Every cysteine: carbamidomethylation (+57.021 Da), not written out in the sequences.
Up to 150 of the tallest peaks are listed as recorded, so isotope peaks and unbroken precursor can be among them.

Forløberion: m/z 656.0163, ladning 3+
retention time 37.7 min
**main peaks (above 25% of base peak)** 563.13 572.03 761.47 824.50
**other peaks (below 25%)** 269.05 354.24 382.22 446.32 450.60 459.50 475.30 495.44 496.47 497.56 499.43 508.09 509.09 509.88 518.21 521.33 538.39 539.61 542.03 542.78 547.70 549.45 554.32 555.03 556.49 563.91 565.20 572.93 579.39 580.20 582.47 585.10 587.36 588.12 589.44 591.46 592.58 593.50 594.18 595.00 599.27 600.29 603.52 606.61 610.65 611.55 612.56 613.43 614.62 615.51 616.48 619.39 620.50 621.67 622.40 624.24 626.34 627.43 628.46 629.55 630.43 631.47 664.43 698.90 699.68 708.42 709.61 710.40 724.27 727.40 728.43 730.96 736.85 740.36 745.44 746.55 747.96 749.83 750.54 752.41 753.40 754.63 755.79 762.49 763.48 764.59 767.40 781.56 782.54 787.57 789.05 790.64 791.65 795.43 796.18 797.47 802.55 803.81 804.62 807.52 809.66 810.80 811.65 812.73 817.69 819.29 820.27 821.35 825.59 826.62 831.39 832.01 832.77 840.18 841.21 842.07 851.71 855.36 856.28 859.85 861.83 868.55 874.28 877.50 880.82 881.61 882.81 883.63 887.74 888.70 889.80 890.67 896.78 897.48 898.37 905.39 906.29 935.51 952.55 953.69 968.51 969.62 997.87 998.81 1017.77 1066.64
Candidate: GNPGNIRDQPRPAFSAIR, highly likely
Modified residues: none; Precursor mass error: -1.1 ppm; Intensity explained: 49%; Cleavages seen: 8 of 17; Precursor neutral mass: 1965.027 Da
Identified fragments: y4 = 446.32, y10-H2O++ = 563.13, y10++ = 572.03, y5 = 593.50, y16+++ = 599.27, b11++ = 603.52, y7 = 761.47, y7 iso1 = 762.49, b8 = 824.50, b8 iso1 = 825.59, b16++ = 840.18, b17++ = 896.78, b9 = 952.55, b9 iso1 = 953.69

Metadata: The study's record names Mus musculus and Rattus norvegicus. Recorded for this sample: material: brain membrane fraction; genotype: HA-CBLN1 knock-in; treatment: affinity purification with anti-HA-CBLN1; method: Orbitrap Elite, CID top10. The protease here was trypsin. Fragment masses are of low resolution, good to about 0.5 m/z.